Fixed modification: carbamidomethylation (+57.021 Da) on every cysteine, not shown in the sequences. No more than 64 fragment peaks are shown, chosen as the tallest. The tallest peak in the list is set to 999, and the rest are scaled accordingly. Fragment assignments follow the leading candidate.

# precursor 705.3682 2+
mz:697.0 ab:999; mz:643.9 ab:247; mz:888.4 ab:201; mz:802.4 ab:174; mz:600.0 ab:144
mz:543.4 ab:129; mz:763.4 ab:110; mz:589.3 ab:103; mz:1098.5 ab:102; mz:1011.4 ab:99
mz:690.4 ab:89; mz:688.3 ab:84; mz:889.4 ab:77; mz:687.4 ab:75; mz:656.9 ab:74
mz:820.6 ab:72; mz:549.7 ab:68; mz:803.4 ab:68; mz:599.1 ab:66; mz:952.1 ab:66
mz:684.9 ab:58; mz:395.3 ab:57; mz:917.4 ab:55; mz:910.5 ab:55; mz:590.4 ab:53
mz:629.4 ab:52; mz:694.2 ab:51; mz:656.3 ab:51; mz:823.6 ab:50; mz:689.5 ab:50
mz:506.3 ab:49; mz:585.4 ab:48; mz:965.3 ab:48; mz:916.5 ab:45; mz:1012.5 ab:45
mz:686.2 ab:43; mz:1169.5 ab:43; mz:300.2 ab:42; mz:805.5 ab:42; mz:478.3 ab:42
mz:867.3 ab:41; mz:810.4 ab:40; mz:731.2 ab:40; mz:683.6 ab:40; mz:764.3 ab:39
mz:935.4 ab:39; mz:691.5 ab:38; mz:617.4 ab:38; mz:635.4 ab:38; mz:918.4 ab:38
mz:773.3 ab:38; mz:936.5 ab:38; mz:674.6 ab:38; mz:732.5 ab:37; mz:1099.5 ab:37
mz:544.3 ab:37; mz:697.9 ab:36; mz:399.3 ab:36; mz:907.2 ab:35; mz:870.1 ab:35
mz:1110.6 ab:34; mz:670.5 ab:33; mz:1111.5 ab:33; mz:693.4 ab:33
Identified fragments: 543.4 (y5) | 763.4 (y7) | 910.5 (y8) | 1011.4 (y9) | 1110.6 (y10) | 300.2 (b3) | 399.3 (b4) | 867.3 (b8) | 688.3 (y6-H2O) | 629.4 (b6-H2O) | 544.3 (y5 13C) | 764.3 (y7 13C) | 1012.5 (y9 13C)
Plausible peptides:
#1 DAIVTFGYPDAIK: 0.90
Mods: none | Elemental formula: C66H100N14O20 | Error: -1.4 ppm | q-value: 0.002 | Measured neutral mass: 1408.722 Da | Residues the ladder does not order: D1-I3, G7-Y8, P9-K13

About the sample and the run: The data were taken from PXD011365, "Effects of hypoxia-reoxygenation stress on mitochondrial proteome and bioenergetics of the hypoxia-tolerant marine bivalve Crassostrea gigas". Sample: Magallana gigas. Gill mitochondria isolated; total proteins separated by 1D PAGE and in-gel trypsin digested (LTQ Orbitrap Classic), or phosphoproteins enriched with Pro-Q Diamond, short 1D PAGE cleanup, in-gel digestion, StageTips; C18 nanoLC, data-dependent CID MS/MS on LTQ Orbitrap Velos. Sample details: material: gill mitochondria; extract: phosphoprotein-enriched mitochondrial proteins. Enzymatic digestion was performed using trypsin. Fragments were measured at unit resolution, so match them within 0.5 m/z.